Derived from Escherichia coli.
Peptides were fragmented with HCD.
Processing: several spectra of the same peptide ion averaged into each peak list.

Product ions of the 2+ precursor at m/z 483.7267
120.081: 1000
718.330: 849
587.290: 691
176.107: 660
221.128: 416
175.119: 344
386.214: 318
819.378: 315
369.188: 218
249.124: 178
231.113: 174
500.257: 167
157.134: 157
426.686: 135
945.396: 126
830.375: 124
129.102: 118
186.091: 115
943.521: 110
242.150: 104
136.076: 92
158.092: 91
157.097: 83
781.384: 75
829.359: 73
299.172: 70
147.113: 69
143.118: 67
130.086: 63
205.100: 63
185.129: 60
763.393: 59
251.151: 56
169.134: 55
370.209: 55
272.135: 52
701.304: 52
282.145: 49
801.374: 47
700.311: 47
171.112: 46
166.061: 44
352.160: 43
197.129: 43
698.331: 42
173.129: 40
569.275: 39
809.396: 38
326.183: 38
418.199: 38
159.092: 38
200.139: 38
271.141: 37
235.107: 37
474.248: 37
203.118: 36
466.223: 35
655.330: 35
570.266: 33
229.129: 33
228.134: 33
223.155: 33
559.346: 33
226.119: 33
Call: FTMSNPNR
Confidence in the match: almost certain
Runners-up: none found
Chemical formula: C40H63N13O13S
Theoretical neutral mass: 965.4389 Da
Organism: Escherichia coli
Order not shown by the fragments: P6-N7
Peak annotations:
175.119,y1
386.214,y3
500.257,y4
587.290,y5
718.330,y6
819.378,y7
249.124,b2
158.092,y1-NH3
272.135,y2-NH3
369.188,y3-NH3
569.275,y5-H2O
570.266,y5-NH3
701.304,y6-NH3
801.374,y7-H2O
231.113,b2-H2O
221.128,a2
120.081,imm. F